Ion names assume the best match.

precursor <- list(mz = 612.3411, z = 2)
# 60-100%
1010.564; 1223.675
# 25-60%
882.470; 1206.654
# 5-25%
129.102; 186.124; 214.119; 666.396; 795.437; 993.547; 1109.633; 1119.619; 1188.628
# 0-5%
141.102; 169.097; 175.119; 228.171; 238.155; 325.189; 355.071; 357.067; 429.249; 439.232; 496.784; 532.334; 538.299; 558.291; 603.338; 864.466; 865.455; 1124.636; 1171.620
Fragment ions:
mz,ion
175.119,y1
186.124,a2
214.119,b2
228.171,int(VK)
325.189,b3-NH3
429.249,b4
439.232,y3
496.784,y8-H2O 2+
538.299,y4
558.291,b5
603.338,precursor-H2O 2+
666.396,y5
795.437,y6
864.466,y7-H2O
882.470,y7
993.547,y8-NH3
1010.564,y8
1109.633,y9
1223.675,precursor
Candidate peptides:
  NVKSEKVYTR (confidence 0.99)
Modified residues: none
Elemental formula: C53H90N16O17
Theoretical neutral mass: 1222.6670 Da
Precursor mass error: +0.5 ppm
Matched intensity: 79%
Backbone bonds with an ion: 8 of 9
Protein: Flotillin-1 (FLOT1, O75955)
Location: 49-58
Order not fixed by the main ion series: Y8-T9

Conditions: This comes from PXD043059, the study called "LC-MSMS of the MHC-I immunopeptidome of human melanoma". The sample originates from Homo sapiens. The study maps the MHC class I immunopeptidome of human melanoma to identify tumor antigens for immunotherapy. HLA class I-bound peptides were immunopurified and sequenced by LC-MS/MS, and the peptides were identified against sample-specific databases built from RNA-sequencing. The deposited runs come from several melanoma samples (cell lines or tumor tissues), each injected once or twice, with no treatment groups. Tissue or cell lysis in CHAPS buffer, MHC I immunoprecipitation with W6/32 antibody beads, acid elution, C18 stage-tip peptide isolation; nanoLC-MS/MS on Orbitrap (Q Exactive HF / HF-X), positive mode, data-dependent acquisition. Experimental condition: extract: MHC class I immunoprecipitated peptides. The workflow contained no protease digestion step.